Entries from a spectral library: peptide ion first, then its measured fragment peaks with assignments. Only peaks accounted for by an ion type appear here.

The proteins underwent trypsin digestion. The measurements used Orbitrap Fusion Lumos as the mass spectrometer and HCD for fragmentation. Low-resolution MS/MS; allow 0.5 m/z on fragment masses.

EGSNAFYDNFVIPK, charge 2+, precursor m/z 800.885
226.19 13 y2-H2O+
244.20 100 y2+
256.10 7 b3-H2O+
357.26 30 y3+
358.24 7 y3+ iso1
370.19 21 b4-H2O+
441.19 53 b5-H2O+
456.33 7 y4+
459.19 14 b5+
588.27 11 b6-H2O+
589.27 11 b6-NH3+
606.33 6 b6+
717.51 9 y6+
741.37 8 a7+
752.38 14 b7-NH3+
769.41 10 b7+
832.51 19 y7+
833.46 7 y7+ iso1
995.54 36 y8+
996.49 19 y8+ iso1
1127.46 11 b10-H2O+
1142.60 35 y9+
1143.62 21 y9+ iso1
1145.45 6 b10+
1213.67 12 y10+
1214.65 6 y10+ iso1
Confidence in the match: very strong